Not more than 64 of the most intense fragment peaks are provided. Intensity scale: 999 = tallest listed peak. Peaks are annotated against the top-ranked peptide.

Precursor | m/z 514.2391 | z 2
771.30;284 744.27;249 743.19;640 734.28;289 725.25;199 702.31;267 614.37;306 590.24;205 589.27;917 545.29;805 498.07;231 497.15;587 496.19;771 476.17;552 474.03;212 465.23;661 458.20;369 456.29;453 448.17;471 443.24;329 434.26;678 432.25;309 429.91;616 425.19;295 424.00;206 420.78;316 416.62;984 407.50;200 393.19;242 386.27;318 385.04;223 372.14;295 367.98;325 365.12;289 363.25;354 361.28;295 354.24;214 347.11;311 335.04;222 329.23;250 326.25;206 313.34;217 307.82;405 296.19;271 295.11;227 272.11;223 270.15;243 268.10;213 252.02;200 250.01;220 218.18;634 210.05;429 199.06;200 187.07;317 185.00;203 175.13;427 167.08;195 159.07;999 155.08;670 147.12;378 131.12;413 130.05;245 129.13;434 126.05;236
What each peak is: 147.12 [y1 +K]; 218.18 [y2 +A]; 347.11 [y3 +E]; 476.17 [y4 +E]; 589.27 [y5 +I]; 295.11 [y5 2+]; 702.31 [y6 +L]; 159.07 [b2 +AS]; 129.13 [y1-H2O]; 329.23 [y3-H2O]; 131.12 [a2]; 465.23 [precursor-H3PO4 2+]; 590.24 [y5 13C]
Peptide call: ASS(ph)LIEEAK
Confidence: 0.95
Not ruled out: none
PTMs: phosphorylation on S3; Elemental formula: C40H71N10O19P; Calculated monoisotopic mass: 1026.4635 Da; Mass error: +0.2 ppm; Bond coverage: 7 of 8; Protein: Talin-1 (Tln1, P26039); Protein positions: 1162-1170; Organism: Mus musculus

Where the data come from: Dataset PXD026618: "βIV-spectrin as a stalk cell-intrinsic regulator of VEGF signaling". The sample was prepared from Mus musculus. Recorded for this sample: material: endothelial cells; extract: phosphopeptide enrichment, Fe-NTA. Measured on Orbitrap Fusion Lumos. Fragment masses are of low resolution, good to about 0.5 m/z.